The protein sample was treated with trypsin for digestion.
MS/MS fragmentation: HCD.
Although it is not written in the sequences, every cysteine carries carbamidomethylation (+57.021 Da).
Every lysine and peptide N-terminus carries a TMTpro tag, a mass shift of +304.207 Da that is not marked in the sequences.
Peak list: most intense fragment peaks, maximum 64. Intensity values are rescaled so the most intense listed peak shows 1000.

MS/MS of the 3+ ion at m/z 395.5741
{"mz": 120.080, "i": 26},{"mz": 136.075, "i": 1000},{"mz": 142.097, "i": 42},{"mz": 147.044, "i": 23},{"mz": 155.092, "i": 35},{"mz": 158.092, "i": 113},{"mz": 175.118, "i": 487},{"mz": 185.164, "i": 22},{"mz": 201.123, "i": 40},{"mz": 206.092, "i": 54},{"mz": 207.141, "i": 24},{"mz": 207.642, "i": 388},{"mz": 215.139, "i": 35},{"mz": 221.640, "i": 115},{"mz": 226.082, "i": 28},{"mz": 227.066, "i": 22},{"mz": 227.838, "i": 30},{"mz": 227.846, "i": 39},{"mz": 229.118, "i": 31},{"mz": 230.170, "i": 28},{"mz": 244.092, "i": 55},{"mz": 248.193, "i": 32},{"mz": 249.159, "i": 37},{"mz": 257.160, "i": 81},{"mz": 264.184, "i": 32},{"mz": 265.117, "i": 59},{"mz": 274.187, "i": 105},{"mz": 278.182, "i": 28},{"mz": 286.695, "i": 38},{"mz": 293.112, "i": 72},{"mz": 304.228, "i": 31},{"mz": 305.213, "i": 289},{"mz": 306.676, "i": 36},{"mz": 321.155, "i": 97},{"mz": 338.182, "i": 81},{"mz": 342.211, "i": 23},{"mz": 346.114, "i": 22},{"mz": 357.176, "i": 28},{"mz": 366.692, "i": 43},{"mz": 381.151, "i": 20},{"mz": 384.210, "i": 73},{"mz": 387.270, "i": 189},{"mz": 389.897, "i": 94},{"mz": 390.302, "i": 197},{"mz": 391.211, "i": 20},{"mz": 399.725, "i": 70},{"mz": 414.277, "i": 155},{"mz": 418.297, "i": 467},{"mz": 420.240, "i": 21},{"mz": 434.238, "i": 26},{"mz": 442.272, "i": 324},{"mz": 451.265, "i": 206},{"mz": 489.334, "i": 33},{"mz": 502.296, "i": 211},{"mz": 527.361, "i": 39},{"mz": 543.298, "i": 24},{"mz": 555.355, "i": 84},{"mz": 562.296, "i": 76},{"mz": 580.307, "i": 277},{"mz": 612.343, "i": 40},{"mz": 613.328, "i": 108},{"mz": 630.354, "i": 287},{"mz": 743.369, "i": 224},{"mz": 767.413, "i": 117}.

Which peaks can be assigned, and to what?
175.118 is y1, 274.187 is y2, 387.270 is y3, 502.296 is y4, 630.354 is y5, 767.413 is y6, 384.210 is y6²⁺, 418.297 is b1, 555.355 is b2, 278.182 is b2²⁺, 342.211 is b3²⁺, 399.725 is b4²⁺, 158.092 is y1-NH3, 257.160 is y2-NH3, 612.343 is y5-H2O, 613.328 is y5-NH3, 306.676 is y5-H2O²⁺, 391.211 is b4-NH3²⁺, 390.302 is a1, 527.361 is a2, 389.897 is p-NH3³⁺, 201.123 is int DI-CO, 229.118 is int DI, 244.092 is int QD, 357.176 is int QDI, 381.151 is int HQD, 305.213 is intact tag

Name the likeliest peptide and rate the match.
LHQDIVR
Match probability: 99%